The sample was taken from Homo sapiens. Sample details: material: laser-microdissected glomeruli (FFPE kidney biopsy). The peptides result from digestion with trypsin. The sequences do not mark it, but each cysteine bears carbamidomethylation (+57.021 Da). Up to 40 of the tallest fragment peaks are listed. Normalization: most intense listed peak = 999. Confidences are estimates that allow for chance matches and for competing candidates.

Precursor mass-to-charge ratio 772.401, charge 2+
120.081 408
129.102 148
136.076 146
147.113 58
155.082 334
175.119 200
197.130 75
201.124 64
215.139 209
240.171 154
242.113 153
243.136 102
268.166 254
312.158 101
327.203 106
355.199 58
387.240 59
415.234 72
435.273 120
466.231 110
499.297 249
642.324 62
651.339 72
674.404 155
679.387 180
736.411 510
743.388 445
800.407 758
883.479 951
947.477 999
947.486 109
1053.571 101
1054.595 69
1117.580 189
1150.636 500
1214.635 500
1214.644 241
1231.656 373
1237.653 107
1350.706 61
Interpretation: ELSPGIFGPM[Oxidation]PNLR, firm
PTMs: oxidation on M10 | Theoretical neutral mass: 1542.7864 Da | Intensity explained: 78% | Protein match: Leucine-rich repeat-containing protein 15 (LRRC15, Q8TF66) | Protein positions: 283-296 | Species: Homo sapiens | Neutral mass: 1542.787 Da | Order taken from the database: E1-L2, G5-I6, P9-M10, P11-L13
Fragment annotation:
120.081 408 imm(F)
129.102 148 unknown
136.076 146 unknown
147.113 58 unknown
155.082 334 internal PG
175.119 200 y1
197.130 75 unknown
201.124 64 internal LS
215.139 209 a2
240.171 154 unknown
242.113 153 internal SPG
243.136 102 b2
268.166 254 internal PGI
312.158 101 b3-18
327.203 106 unknown
355.199 58 internal LSPG
387.240 59 unknown
415.234 72 internal PGIF
435.273 120 unknown
466.231 110 b5-18
499.297 249 y4
642.324 62 y12-18^2+
651.339 72 y12^2+
674.404 155 unknown
679.387 180 y6-64
736.411 510 y7-64
743.388 445 y6
800.407 758 y7
883.479 951 y8-64
947.477 999 y8
947.486 109 unknown
1053.571 101 unknown
1054.595 69 unknown
1117.580 189 y10
1150.636 500 y11-64
1214.635 500 y11
1214.644 241 unknown
1231.656 373 unknown
1237.653 107 unknown
1350.706 61 unknown